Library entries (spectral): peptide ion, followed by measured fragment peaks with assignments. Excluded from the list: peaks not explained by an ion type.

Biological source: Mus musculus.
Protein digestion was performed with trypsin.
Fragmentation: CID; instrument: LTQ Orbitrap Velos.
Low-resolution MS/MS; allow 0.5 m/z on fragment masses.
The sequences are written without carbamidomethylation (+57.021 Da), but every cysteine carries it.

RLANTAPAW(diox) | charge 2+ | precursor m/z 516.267
[
237.21 = 3 = y_1
313.33 = 6 = a_3
341.26 = 5 = b_3
387.29 = 9 = y_3-18
405.26 = 84 = y_3
406.26 = 12 = y_3 isotope
476.28 = 5 = y_4
556.44 = 6 = b_5
557.53 = 3 = b_5 isotope
627.42 = 100 = b_6
628.40 = 24 = b_6 isotope
795.66 = 3 = b_8
]
Probability correct: 90%